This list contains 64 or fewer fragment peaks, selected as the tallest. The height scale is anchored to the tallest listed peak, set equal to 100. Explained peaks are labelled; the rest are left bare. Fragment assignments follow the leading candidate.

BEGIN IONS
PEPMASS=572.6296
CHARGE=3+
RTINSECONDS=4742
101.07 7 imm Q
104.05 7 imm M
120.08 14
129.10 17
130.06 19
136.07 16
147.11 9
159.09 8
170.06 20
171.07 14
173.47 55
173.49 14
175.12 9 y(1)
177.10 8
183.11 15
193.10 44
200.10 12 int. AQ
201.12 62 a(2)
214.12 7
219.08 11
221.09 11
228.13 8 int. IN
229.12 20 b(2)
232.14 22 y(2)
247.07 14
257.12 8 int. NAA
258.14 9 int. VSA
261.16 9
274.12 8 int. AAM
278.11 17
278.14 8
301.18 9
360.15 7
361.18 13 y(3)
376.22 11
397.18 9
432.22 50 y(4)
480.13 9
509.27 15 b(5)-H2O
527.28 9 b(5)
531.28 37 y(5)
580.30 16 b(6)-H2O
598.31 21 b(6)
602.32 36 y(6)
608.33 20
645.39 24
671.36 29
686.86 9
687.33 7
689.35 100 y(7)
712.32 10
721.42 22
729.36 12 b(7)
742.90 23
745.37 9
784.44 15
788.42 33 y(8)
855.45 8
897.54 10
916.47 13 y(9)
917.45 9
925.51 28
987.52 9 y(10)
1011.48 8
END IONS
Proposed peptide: EVINAAMAQVSAVAEGR, 99%
Mass error: -0.1 ppm
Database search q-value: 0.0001
Protein: Cytochrome b-c1 complex subunit mitochondrial-like protein (ROHU_028871, A0A498M3I4)
Residues: 355-371
Taxon: Labeo rohita
Order not fixed by the main ion series: E1-V2, I3-A5

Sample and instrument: Source organism: Labeo rohita. Sample conditions: material: intestine tissue; treatment: vehicle (PBS injection); time: 48 hours post infection. The sample was digested using trypsin. Spectra from Orbitrap Fusion, fragmentation method HCD.